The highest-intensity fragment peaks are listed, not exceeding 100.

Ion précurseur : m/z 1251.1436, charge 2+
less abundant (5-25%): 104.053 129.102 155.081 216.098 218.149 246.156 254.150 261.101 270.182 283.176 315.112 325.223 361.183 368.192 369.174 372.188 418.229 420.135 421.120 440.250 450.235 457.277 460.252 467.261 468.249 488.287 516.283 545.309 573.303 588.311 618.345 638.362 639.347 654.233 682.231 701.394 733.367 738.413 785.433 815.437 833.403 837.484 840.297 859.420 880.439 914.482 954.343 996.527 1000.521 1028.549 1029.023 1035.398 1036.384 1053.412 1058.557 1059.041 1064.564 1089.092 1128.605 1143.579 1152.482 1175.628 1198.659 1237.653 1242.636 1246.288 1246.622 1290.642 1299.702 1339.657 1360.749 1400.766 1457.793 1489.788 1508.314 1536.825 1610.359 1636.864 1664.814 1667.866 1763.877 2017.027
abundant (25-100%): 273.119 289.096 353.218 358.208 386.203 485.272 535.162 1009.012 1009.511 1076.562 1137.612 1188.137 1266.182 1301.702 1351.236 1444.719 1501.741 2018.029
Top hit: SQGLVPGVVYGPGFDNVNIQVDAR
Estimated confidence: high, 99%
Modified residues: none; Molecular formula: C111H173N31O35; Backbone bonds with an ion: 18 of 23; Protein: Large ribosomal subunit protein bL25 (rplY, B2UL21); Location: 24-47; Residues whose order the peaks leave open: S1-Q2, P6-G7, P12-G13, N16-V17, A23-R24
Matched peaks:
246.156 → y2
361.183 → y3
460.252 → y4
588.311 → y5
701.394 → y6
815.437 → y7
1028.549 → y9
1143.579 → y10
1290.642 → y11
1444.719 → y13
1501.741 → y14
1664.814 → y15
1763.877 → y16
2017.027 → y19
1009.012 → y19(2+)
216.098 → b2
273.119 → b3
386.203 → b4
485.272 → b5
639.347 → b7
738.413 → b8
837.484 → b9
368.192 → b4-H2O
369.174 → b4-NH3
467.261 → b5-H2O
468.249 → b5-NH3
358.208 → a4
457.277 → a5
1242.636 → prec-NH3(2+)
254.150 → int(VPG)
270.182 → int(GLV)
353.218 → int(VPGV)
516.283 → int(PGVVY)
573.303 → int(PGVVYG)
1009.511 → y19(2+) 13C
2018.029 → y19 13C

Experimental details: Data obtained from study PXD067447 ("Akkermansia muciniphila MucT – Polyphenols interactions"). Biological source: Akkermansia muciniphila ATCC BAA-835. Sample details: strain: MucT (ATCC BAA-835); material: cells; medium: basal medium; treatment: vehicle control; time: 21 h. Protease for the digest: trypsin. Instrument and fragmentation method: Orbitrap Exploris 480, HCD.